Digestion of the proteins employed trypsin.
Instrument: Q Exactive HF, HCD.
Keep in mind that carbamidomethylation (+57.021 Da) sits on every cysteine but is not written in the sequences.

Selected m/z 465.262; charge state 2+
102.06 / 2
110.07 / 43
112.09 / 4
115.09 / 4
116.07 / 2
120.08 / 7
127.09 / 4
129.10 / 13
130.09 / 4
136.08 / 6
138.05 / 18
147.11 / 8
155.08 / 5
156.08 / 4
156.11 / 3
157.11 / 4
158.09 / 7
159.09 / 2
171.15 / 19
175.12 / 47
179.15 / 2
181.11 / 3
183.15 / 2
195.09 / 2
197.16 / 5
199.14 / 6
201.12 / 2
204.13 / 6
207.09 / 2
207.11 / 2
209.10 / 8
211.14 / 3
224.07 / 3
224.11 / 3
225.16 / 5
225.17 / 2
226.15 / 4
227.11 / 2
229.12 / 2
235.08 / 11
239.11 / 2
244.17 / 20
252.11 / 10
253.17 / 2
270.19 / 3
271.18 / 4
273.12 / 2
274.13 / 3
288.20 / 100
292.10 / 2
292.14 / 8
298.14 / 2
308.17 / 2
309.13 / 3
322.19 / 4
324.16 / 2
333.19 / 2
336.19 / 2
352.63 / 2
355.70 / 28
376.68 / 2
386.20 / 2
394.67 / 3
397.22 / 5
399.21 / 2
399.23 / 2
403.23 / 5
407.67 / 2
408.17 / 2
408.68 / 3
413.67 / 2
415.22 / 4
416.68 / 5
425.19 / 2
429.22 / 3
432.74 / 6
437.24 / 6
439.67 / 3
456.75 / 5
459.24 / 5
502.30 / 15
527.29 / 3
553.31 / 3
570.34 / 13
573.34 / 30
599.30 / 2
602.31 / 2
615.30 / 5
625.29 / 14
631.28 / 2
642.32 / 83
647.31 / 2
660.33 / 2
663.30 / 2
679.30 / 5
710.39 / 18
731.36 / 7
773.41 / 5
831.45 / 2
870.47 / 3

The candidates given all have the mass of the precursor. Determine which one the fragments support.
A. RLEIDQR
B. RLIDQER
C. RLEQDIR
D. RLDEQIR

C, i.e. RLEQDIR. Count of matched b and y ions: 5 for A, 5 for B, 9 for C and 6 for D.

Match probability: 99%
Identified fragments: 175.12 is y1, 288.20 is y2, 403.23 is y3, 660.33 is y5, 773.41 is y6, 270.19 is b2, 399.23 is b3, 527.29 is b4, 642.32 is b5, 157.11 is y1-H2O, 158.09 is y1-NH3, 271.18 is y2-NH3, 386.20 is y3-NH3, 253.17 is b2-NH3, 625.29 is b5-NH3, 456.75 is p-NH3++, 102.06 is Imm-E, 112.09 is Imm-R-NH3